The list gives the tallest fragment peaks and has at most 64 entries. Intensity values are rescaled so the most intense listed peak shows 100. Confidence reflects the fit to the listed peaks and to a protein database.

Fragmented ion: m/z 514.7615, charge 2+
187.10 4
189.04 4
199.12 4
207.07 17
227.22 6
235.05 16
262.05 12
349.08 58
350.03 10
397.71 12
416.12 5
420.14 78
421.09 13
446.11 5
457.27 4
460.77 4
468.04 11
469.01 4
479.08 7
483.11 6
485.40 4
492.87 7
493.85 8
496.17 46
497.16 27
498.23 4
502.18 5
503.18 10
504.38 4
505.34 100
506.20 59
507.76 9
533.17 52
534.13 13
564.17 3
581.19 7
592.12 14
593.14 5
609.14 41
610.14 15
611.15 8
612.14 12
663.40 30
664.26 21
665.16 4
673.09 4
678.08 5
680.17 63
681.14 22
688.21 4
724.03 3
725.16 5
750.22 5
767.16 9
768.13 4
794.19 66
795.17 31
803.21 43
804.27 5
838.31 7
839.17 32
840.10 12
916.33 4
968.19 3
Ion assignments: 505.34 -> precursor-H2O++ | 420.14 -> y4 | 794.19 -> y7 | 680.17 -> y6 or b6 | 349.08 -> y3 or b3 | 533.17 -> y5 | 496.17 -> b4 | 609.14 -> b5 | 795.17 -> y7 isotope | 207.07 -> a2 | 235.05 -> b2 | 610.14 -> b5 isotope | 592.12 -> b5-NH3 | 421.09 -> y4 isotope | 534.13 -> y5 isotope | 397.71 -> y7++ | 262.05 -> y2 | 767.16 -> b7 | 581.19 -> a5 | 750.22 -> b7-NH3 | 593.14 -> b5-NH3 isotope | 768.13 -> b7 isotope
Suggested sequence: AYNFLASSR
Conf.: near certain, 99%
Modifications: none; Theoretical neutral mass: 1027.5087 Da; Intensity explained: 61%; Bond coverage: 4 of 8; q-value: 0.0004; Observed mass: 1027.508 Da; Residues whose order the peaks leave open: A1-Y2, N3-F4, A6-S7, S8-R9

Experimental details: Biological source: Ceratopteris richardii. Recorded for this sample: run type: fraction series; material: frond extract; extract: native extract, size exclusion chromatography. Proteins were subjected to digestion with trypsin. Instrument = Orbitrap Fusion. Fragment tolerance: 0.5 m/z.